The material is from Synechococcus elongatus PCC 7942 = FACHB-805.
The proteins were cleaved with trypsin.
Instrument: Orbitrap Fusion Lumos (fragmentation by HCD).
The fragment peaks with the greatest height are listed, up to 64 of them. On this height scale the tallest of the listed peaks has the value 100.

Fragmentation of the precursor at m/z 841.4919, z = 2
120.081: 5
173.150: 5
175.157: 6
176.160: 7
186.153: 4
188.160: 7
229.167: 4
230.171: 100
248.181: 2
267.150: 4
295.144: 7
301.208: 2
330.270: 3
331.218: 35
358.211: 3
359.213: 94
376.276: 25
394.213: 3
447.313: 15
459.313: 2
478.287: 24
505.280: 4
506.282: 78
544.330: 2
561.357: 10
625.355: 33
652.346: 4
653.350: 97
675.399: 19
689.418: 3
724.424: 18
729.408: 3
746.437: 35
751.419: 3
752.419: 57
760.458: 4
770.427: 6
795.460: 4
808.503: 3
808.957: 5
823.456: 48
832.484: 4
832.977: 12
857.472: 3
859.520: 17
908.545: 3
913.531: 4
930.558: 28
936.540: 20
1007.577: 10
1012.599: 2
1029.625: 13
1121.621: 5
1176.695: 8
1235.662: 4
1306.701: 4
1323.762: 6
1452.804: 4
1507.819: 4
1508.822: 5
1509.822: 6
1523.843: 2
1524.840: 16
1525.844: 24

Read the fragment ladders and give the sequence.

Precursor neutral mass is 1680.969 Da (m/z 841.4919, charge state 2+).

The y ions, taken from the C-terminus, build up from water plus a proton (19.018):
y1 376.276: +357.258 = K(+229.16)
y2 447.313: +71.037 = A
y3 561.357: +114.044 = N
y4 675.399: +114.042 = N
y5 746.437: +71.038 = A
y6 859.520: +113.083 = L/I
y7 930.558: +71.038 = A
y8 1029.625: +99.067 = V
y9 1176.695: +147.070 = F
y10 1323.762: +147.067 = F
Remaining mass between the last y ion and MH+: 358.21 = E with the terminal +229.16

b ions in order from the N-terminus, measured from a proton (1.007):
b1 359.213: +358.206 = E with the terminal +229.16
b2 506.282: +147.069 = F
b3 653.350: +147.068 = F
b4 752.419: +99.069 = V
b5 823.456: +71.037 = A
b6 936.540: +113.084 = L/I
b7 1007.577: +71.037 = A
b8 1121.621: +114.044 = N
b9 1235.662: +114.041 = N
b10 1306.701: +71.039 = A
Between the last b ion and the whole peptide (MH+ - H2O): 357.26 = K(+229.16)

Calculated mass 1680.960 Da; matched peptide [TMT6plex]-EFFVAIANNAK[TMT6plex]. Note that the steps do not separate L from I.

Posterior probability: 0.90
Fragment matches: {"whole tag": 230.171, "b3": 653.350, "b1": 359.213, "b2": 506.282, "b4": 752.419, "b5": 823.456, "a1": 331.218, "y5": 746.437, "a3": 625.355, "y7": 930.558, "y1": 376.276, "a2": 478.287, "b6": 936.540, "y4": 675.399, "a4": 724.424, "y6": 859.520, "y2": 447.313, "y8": 1029.625, "prec-NH3^2+": 832.977, "b7": 1007.577, "y3": 561.357, "y9": 1176.695, "int(FF)": 295.144, "y10": 1323.762, "b8": 1121.621, "F immonium": 120.081, "b10": 1306.701, "y7-NH3": 913.531, "b9": 1235.662, "prec-H2O^2+": 832.484, "a5": 795.460, "int(FF-CO)": 267.150, "y5-NH3": 729.408, "int(FFV)": 394.213, "a6": 908.545, "y3-NH3": 544.330, "y8-NH3": 1012.599}